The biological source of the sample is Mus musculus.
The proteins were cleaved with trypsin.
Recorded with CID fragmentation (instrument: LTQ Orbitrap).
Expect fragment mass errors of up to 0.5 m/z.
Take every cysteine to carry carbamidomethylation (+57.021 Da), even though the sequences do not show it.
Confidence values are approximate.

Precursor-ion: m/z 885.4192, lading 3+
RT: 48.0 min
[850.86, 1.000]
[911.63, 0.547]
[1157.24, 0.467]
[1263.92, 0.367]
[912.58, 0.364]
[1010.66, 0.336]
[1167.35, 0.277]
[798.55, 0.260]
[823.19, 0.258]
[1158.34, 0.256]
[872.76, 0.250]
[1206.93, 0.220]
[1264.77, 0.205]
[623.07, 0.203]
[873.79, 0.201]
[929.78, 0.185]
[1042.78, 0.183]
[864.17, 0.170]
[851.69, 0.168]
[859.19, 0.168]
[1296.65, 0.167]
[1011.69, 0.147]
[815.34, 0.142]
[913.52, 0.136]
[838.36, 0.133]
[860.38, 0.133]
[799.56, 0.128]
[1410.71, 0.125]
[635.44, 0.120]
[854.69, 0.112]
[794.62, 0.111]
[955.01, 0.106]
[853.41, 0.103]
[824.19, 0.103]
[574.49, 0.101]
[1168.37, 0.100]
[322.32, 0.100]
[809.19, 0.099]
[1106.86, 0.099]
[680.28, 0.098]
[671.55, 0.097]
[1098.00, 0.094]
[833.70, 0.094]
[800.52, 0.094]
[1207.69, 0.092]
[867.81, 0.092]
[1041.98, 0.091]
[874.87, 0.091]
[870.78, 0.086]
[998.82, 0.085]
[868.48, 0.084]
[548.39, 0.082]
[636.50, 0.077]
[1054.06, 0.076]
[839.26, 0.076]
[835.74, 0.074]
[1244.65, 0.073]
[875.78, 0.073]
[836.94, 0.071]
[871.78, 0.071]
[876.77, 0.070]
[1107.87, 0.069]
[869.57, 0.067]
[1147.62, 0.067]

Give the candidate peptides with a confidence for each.
KNVTESSSFSGGDNPHVLYSPEFR (prob. 0.99)

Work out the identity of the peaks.
322.32	y2+
548.39	y4+
635.44	y5+
798.55	y6+
911.63	y7+
1010.66	y8+
1147.62	y9+
574.49	y9++
1244.65	y10+
623.07	y10++
794.62	y14++
838.36	y15++
955.01	y17++
998.82	y18++
1041.98	y19++
1106.86	y20++
1157.24	y21++
1206.93	y22++
1263.92	y23++
833.70	b8+
1296.65	b13+
1410.71	b14+
823.19	b16++
872.76	b17++
1054.06	b20++
1167.35	b22++
799.56	y6+ isotope
912.58	y7+ isotope
1011.69	y8+ isotope

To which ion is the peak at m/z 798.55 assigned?
It is y6+ at m/z 798.55: the last 6 residues (YSPEFR), charge 1+.

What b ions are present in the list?
b8, b13, b14, b16, b17, b20 and b22.